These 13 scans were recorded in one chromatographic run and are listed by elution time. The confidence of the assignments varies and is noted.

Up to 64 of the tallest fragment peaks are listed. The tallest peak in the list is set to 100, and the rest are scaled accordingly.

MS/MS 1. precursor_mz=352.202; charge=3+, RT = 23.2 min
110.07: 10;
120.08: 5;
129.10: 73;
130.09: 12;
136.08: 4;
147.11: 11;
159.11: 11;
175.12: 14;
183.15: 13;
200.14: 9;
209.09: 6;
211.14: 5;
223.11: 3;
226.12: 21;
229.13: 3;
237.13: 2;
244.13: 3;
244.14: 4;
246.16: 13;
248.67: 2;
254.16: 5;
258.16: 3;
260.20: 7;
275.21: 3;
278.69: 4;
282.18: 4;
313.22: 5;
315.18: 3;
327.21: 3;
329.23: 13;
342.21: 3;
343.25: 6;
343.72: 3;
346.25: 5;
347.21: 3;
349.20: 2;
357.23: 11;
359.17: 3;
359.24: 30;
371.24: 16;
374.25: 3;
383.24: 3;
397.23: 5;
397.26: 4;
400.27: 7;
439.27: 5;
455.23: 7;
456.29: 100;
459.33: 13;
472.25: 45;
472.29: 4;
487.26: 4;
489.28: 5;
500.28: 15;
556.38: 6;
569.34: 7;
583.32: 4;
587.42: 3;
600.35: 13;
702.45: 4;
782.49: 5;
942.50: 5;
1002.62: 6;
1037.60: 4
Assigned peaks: -
Peptide call: unassigned
Several fragments fit a peptide of similar m/z: RTLEPLAKK [z=3] - 147.11 = y1, 258.16 = b2, 275.21 = y2, 346.25 = y3, 371.24 = b3, 459.33 = y4, 500.28 = b4, 556.38 = y5

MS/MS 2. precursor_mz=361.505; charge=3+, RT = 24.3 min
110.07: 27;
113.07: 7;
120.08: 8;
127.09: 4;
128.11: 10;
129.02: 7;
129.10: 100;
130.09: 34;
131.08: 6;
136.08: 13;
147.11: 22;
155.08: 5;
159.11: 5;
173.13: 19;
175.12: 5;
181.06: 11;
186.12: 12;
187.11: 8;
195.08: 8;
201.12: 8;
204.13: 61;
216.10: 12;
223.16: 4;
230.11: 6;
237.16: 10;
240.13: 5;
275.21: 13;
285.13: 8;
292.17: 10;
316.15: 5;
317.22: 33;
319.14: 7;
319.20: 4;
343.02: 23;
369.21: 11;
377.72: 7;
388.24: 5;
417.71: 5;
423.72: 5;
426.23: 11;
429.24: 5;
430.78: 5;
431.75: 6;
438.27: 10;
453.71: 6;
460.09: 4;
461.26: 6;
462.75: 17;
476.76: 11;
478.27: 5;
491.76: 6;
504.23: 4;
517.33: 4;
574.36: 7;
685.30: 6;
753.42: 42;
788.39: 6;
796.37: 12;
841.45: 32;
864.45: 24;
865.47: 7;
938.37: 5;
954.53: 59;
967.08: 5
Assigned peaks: -
Peptide call: unidentified

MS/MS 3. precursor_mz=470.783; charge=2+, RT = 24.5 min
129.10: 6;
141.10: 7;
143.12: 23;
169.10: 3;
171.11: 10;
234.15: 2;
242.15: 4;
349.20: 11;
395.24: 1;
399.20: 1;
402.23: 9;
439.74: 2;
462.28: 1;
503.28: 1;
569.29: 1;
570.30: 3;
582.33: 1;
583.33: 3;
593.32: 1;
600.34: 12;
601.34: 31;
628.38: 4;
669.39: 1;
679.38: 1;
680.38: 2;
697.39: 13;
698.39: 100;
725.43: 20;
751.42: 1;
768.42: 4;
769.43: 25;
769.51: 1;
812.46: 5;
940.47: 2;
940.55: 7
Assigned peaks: -
Peptide call: no peptide assigned
Several fragments fit a peptide of similar m/z: AVAPPTPASK [z=2] - 171.11 = b2, 234.15 = y2, 242.15 = b3, 402.23 = y4, 503.28 = y5, 600.34 = y6, 697.39 = y7, 768.42 = y8

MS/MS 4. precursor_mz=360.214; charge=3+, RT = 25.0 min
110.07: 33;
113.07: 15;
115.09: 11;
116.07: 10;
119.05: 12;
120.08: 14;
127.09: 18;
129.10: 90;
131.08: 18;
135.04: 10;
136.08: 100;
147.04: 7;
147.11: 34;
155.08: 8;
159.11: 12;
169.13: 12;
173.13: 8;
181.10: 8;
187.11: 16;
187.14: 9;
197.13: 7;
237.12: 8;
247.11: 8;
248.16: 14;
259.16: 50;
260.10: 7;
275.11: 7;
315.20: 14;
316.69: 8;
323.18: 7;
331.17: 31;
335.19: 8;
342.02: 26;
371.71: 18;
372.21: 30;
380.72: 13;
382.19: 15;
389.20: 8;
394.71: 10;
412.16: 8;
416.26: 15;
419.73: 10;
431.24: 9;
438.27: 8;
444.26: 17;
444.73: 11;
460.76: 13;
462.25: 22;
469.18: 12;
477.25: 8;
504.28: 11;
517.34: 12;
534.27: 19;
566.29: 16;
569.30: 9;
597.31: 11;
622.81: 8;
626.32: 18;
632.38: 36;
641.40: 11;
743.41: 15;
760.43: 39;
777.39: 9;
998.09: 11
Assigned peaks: 147.11 = y1, 248.16 = y2, 517.34 = y4, 632.38 = y5, 316.69 = y5++, 129.10 = y1-H2O, 116.07 = y2-NH3++, 431.24 = y7-NH3++, 173.13 = a2, 120.08 = immonium F
Peptide call: SLVFDLRTK
Reliability: 0.40
Alternatives: IFVSGKSGVGK, 0.20; something else, 0.40

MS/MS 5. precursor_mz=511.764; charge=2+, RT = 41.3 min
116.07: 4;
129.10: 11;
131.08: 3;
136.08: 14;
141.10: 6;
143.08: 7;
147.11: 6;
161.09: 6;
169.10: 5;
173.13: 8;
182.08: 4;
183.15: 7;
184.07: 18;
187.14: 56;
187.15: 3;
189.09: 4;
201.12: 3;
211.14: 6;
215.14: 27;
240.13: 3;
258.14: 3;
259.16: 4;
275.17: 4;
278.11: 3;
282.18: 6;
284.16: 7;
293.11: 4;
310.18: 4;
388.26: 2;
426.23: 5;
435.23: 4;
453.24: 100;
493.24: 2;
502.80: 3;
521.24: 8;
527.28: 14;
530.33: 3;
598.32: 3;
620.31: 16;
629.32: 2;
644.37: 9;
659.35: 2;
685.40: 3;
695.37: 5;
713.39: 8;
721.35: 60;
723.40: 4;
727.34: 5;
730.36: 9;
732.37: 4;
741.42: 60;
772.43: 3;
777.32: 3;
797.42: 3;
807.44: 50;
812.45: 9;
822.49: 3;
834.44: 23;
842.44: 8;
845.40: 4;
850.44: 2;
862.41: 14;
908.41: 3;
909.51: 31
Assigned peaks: 147.11 = y1, 521.24 = y4, 620.31 = y5, 721.35 = y6, 834.44 = y7, 189.09 = b2, 129.10 = y1-H2O, 284.16 = b3-H2O, 161.09 = a2
Peptide call: STITVDQMK
Reliability: 0.90
Probable co-eluting peptide: TIYNAAIQK [z=2] - 215.14 = b2, 275.17 = y2, 388.26 = y3, 530.33 = y5, 644.37 = y6, 807.44 = y7

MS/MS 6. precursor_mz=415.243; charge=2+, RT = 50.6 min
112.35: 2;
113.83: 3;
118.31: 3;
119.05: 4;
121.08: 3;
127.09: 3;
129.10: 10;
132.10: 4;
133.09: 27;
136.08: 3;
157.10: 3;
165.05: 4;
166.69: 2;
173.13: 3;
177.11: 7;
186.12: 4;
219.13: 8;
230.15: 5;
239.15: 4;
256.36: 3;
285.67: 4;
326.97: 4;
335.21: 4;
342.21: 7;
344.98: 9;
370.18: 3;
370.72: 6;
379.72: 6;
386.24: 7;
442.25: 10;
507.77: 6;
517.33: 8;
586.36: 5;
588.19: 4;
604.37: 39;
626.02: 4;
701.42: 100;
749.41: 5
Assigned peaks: 132.10 = y1, 219.13 = y2, 517.33 = y5, 604.37 = y6, 701.42 = y7, 379.72 = y8++, 370.18 = b5, 586.36 = y6-H2O, 342.21 = y7-H2O++, 370.72 = y8-H2O++, 186.12 = int GK, 386.24 = int SGKL
Peptide call: AGPSGKLSL
Reliability: 0.99

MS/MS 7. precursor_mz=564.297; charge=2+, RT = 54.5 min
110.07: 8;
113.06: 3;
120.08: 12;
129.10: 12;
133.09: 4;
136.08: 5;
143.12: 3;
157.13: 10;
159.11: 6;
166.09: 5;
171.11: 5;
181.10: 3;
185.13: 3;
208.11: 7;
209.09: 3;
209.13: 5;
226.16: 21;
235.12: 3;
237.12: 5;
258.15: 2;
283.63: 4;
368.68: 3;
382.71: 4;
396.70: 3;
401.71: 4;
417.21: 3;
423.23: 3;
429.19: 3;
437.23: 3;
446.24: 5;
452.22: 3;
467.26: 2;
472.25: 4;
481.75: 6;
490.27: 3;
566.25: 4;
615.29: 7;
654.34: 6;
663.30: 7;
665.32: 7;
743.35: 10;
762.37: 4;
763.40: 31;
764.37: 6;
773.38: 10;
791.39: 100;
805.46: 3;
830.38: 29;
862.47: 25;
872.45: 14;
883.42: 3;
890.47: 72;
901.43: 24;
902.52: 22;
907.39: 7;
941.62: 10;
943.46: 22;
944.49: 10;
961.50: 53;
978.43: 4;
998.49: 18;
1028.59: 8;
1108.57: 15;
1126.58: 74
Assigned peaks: 452.22 = y3, 615.29 = y4, 743.35 = y5, 830.38 = y6, 943.46 = y7, 185.13 = b2, 157.13 = a2, 136.08 = immonium Y
Peptide call: AIISQYYNR
Reliability: 0.90

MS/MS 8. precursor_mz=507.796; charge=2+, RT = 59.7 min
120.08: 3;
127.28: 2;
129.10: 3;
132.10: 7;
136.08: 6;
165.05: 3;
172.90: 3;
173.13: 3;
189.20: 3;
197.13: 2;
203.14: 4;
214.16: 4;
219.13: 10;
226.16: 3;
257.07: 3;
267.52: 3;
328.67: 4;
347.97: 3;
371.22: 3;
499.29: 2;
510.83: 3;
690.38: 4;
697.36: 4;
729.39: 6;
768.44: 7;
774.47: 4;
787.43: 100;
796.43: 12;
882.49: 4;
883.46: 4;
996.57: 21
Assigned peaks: -
Peptide call: not identified

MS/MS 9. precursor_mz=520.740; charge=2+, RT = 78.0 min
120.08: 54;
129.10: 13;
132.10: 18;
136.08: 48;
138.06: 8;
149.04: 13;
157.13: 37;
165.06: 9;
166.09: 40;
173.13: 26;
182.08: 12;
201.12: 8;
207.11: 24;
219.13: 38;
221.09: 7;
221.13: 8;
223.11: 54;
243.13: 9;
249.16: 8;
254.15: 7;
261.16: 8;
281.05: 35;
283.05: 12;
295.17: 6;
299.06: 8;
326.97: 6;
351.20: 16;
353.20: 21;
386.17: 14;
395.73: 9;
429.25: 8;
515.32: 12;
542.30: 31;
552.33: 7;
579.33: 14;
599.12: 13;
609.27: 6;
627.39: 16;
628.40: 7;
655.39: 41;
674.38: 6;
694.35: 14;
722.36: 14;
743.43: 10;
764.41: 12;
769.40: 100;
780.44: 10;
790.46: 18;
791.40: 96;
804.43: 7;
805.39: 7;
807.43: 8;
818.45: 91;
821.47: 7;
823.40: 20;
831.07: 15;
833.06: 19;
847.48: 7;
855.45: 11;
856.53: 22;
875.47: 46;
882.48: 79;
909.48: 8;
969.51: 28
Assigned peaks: -
Peptide call: none found
Several fragments fit a peptide of similar m/z: ASINRIYGF [z=2] - 166.09 = y1, 223.11 = y2, 386.17 = y3, 542.30 = b5, 769.40 = y6, 818.45 = b7, 875.47 = b8, 882.48 = y7, 969.51 = y8

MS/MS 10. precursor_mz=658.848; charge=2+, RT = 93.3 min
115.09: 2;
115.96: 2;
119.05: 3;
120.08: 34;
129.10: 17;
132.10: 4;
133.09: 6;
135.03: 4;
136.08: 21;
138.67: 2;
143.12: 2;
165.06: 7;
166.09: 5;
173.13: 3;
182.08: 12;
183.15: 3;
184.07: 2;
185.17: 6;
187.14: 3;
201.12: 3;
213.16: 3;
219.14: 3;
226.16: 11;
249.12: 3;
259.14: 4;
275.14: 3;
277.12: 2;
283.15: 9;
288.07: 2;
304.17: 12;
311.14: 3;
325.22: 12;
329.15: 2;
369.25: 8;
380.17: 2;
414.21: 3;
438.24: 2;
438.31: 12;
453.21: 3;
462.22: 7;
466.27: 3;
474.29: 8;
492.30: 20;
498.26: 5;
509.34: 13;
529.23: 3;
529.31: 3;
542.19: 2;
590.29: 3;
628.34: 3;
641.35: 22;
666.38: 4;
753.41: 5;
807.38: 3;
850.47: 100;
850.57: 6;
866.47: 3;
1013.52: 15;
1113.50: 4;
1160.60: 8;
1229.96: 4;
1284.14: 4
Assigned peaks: 466.27 = y4, 666.38 = y6, 753.41 = y7, 850.47 = y8, 1013.52 = y9, 1160.60 = y10, 304.17 = b3, 498.26 = y9-H2O++, 129.10 = a2, 173.13 = int SL-CO, 201.12 = int SL, 249.12 = int FT, 283.15 = int FY-CO, 311.14 = int FY, 120.08 = immonium F, 136.08 = immonium Y
Peptide call: GVFYPSSLAFTK
Reliability: 0.98

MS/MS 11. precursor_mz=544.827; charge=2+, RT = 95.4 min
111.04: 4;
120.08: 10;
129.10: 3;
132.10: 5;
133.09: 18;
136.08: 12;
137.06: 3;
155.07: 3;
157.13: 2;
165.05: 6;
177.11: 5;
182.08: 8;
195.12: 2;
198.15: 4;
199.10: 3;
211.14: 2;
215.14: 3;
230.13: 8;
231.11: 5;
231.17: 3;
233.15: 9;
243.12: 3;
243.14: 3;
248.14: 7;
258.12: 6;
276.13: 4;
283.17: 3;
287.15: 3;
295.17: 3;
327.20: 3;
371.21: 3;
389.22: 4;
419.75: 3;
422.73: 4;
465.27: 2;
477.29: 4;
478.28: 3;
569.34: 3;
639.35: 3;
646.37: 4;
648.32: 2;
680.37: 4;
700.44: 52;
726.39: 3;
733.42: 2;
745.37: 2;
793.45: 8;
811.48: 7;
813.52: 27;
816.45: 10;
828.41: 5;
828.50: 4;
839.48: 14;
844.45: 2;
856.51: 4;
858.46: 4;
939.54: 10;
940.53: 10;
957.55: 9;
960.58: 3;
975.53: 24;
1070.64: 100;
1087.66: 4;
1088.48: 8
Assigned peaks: 132.10 = y1, 233.15 = y2, 700.44 = y6, 813.52 = y7, 960.58 = y8, 276.13 = b2, 389.22 = b3, 856.51 = b7, 957.55 = b8, 215.14 = y2-H2O, 258.12 = b2-H2O, 371.21 = b3-H2O, 726.39 = b6-NH3, 839.48 = b7-NH3, 419.75 = b7-H2O++, 939.54 = b8-H2O, 940.53 = b8-NH3, 248.14 = a2, 828.50 = a7, 569.34 = int PRTIT, 120.08 = immonium F
Peptide call: QFLPRTITL
Reliability: 0.90

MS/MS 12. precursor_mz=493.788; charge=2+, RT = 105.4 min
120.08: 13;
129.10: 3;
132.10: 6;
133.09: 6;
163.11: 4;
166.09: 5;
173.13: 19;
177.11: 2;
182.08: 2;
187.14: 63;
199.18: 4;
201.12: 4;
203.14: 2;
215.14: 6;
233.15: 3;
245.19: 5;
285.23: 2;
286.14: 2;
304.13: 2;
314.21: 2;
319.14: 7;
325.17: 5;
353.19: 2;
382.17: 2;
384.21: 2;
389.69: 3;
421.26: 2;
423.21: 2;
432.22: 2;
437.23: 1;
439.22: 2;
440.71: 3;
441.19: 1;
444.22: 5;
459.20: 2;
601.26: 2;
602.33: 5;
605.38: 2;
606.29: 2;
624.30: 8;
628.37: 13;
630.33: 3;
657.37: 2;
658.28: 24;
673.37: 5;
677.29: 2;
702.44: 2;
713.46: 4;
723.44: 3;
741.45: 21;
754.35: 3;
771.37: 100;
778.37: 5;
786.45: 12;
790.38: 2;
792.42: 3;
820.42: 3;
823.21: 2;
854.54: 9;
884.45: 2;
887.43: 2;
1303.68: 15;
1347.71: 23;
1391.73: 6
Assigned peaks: 182.08 = y1, 319.14 = y2, 432.22 = y3, 602.33 = y5, 673.37 = y6, 786.45 = y7, 201.12 = b2, 314.21 = b3, 173.13 = a2
Peptide call: SIIAGLLHY
Reliability: 0.90

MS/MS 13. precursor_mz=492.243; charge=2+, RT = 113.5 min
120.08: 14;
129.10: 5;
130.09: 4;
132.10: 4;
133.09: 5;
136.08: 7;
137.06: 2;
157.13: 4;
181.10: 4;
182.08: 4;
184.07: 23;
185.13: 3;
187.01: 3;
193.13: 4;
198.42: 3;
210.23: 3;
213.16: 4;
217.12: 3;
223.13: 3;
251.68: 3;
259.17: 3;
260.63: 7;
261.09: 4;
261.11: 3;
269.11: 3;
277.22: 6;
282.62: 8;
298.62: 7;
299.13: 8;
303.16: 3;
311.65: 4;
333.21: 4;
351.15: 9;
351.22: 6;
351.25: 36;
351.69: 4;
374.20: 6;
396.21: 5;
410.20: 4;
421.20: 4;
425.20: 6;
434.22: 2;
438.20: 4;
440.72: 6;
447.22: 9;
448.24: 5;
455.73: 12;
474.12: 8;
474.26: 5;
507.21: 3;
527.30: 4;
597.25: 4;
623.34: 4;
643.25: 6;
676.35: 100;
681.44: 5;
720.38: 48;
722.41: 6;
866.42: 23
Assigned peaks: -
Peptide call: no reliable match

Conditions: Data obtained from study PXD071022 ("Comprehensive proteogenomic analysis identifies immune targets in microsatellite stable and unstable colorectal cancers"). Species sampled: Homo sapiens. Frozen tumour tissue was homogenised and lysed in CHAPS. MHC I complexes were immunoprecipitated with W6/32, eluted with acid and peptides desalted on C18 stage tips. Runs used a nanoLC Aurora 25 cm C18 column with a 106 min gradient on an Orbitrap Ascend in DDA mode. Enzyme field: none; sample not digested. Mass spectrometer: Orbitrap Ascend.